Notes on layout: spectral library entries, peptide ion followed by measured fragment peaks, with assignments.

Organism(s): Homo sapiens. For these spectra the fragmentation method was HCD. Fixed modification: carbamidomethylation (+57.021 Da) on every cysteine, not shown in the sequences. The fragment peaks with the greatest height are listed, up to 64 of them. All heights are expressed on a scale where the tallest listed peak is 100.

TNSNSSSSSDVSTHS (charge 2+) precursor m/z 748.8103
(110.072 26) = imm. H
(113.035 6)
(129.066 21)
(129.103 4)
(171.076 17)
(172.072 5)
(188.104 13) = a2
(198.087 6) = b2-H2O
(199.072 15) = b2-NH3
(202.083 34) = int NS
(216.099 100) = b2
(243.109 49) = y2
(285.120 12) = b3-H2O
(289.115 10) = int SNS
(303.131 26) = b3
(326.146 6) = y3-H2O
(344.157 17) = y3
(355.125 4)
(382.138 5)
(399.162 14) = b4-H2O
(400.148 16) = b4-NH3
(417.173 6) = b4
(431.190 74) = y4
(469.170 11)
(486.190 5) = b5-H2O
(487.180 20) = b5-NH3
(504.206 17) = b5
(530.260 28) = y5
(556.200 5)
(614.244 7)
(626.202 4)
(632.256 12) = y13-H2O 2+
(643.231 4)
(645.281 17) = y6
(671.764 4)
(713.771 5)
(722.286 4)
(730.716 24)
(731.289 21)
(732.316 41) = y7
(739.798 10) = prec-H2O 2+
(740.299 23) = prec-NH3 2+
(766.502 5)
(766.747 32)
(801.336 11) = y8-H2O
(819.346 54) = y8
(870.356 6)
(888.364 14) = y9-H2O
(906.382 74) = y9
(957.390 5)
(975.396 15) = y10-H2O
(993.212 6)
(993.412 80) = y10
(1044.430 8)
(1062.426 16) = y11-H2O
(1080.447 68) = y11
(1081.433 16)
(1177.453 6) = y12-NH3
(1194.490 38) = y12
(1195.472 17)
(1263.495 11)
(1264.484 13) = y13-NH3
(1281.520 64) = y13
(1406.498 11)
Match confidence: 0.99

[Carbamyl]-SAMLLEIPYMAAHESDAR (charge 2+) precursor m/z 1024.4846
(104.053 16) = imm. M
(110.071 4) = imm. H
(128.105 2)
(136.075 2) = imm. Y
(156.076 2)
(165.205 2)
(166.827 3)
(175.119 6) = y1
(184.071 34) = b2-H2O
(199.180 4) = int LL-CO
(202.082 21) = b2
(217.137 3)
(227.176 4) = int LL
(233.128 5) = int PY-CO
(243.133 6) = int LE
(246.156 35) = y2
(257.124 17)
(258.108 3)
(261.123 5) = int PY
(261.674 2)
(290.116 4)
(294.637 2)
(304.330 2)
(305.126 3) = a3
(316.170 2) = int AML
(333.122 100) = b3
(343.606 2)
(356.218 6) = int LLE
(361.182 2) = y3
(392.164 4) = int PYM
(403.201 4)
(446.206 64) = b4
(463.200 2) = int PYMA
(559.291 14) = b5
(606.071 2)
(636.272 2)
(671.300 3) = int PYMAAH
(697.292 3) = y6-NH3
(714.315 4) = y6
(785.359 5) = y7
(800.331 3)
(856.388 6) = y8
(859.433 2)
(861.378 2)
(987.433 3) = y9
(1002.396 5)
(1047.513 2)
(1063.765 2)
(1064.471 2)
(1107.033 2)
(1150.488 3) = y10
(1166.528 3)
(1179.512 2)
(1242.692 2)
(1247.545 42) = y11
(1251.184 2)
(1278.539 2)
(1333.543 2)
(1344.244 2)
(1360.606 2)
(1470.057 2)
(1486.490 3)
(1603.759 2)
(1680.563 2)
Match confidence: 0.99

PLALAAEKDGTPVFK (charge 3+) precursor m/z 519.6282
(112.087 7)
(120.081 29) = imm. F
(129.102 79) = y1-H2O
(130.086 26) = y1-NH3
(136.076 6)
(147.113 44) = y1
(157.134 31) = int LA-CO
(159.092 7)
(169.134 11)
(175.120 11)
(183.150 100) = a2
(183.157 6)
(185.128 31) = int LA
(197.129 9) = y3 2+
(206.438 8)
(206.832 6)
(211.145 50) = b2
(239.824 6)
(240.135 15)
(256.165 28) = int ALA
(257.215 6)
(265.120 12)
(276.171 8) = y2-H2O
(282.182 49) = b3
(290.704 6)
(294.181 59) = y2
(298.212 5) = int LAL
(327.204 9) = int ALAA
(341.349 6)
(349.362 6)
(353.220 6)
(367.272 16) = a4
(395.266 15) = b4
(398.743 5)
(424.257 9)
(456.246 5)
(466.305 12) = b5
(470.230 6)
(483.760 6) = b10 2+
(490.303 31) = y4
(495.617 7)
(501.281 5)
(524.382 5)
(537.341 10) = b6
(565.233 5)
(581.810 16) = y11 2+
(638.355 10) = y12 2+
(648.373 12) = y6
(673.873 7) = y13 2+
(763.396 35) = y7
(812.451 8)
(857.430 6)
(869.439 9)
(891.497 19) = y8
(1017.510 6)
(1020.543 12) = y9
(1040.554 6)
(1091.578 21) = y10
(1098.022 6)
(1162.617 13) = y11
(1192.109 6)
(1215.645 6)
(1442.504 6)
(1500.033 7)
Match confidence: 0.99

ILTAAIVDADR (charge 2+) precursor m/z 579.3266
(101.071 19)
(110.071 9)
(120.081 18)
(129.102 17)
(136.075 11)
(143.118 11)
(145.097 14) = int TA-CO
(147.113 9)
(157.133 8) = int AI-CO
(173.092 17) = int TA
(175.119 41) = y1
(185.128 7) = int AI
(197.128 9) = int LT-H2O
(199.180 100) = a2
(215.138 13) = int LT
(225.123 6)
(226.119 6) = int TAA-H2O
(227.175 43) = b2
(237.123 7)
(242.148 9)
(244.128 16) = int TAA
(268.165 5)
(288.202 6)
(294.147 5)
(308.160 11)
(310.212 6) = b3-H2O
(326.171 15)
(328.223 5) = b3
(329.219 7)
(355.232 7) = int AAIV
(357.212 13) = int LTAA
(361.183 31) = y3
(379.197 17)
(397.207 18)
(408.229 5)
(408.721 10)
(426.245 9)
(452.283 4) = b5-H2O
(458.237 7)
(476.210 14) = y4
(514.282 4)
(515.282 15)
(523.298 37)
(575.276 32) = y5
(586.322 8)
(592.318 9)
(593.313 7)
(650.320 12)
(688.361 30) = y6
(705.405 23)
(712.410 9)
(759.399 38) = y7
(763.390 5)
(815.445 6)
(816.439 12)
(830.435 24) = y8
(833.463 10)
(834.456 9)
(914.415 5)
(915.446 6)
(931.483 70) = y9
(941.463 5)
(946.522 5)
(1044.570 7) = y10
Match confidence: 0.99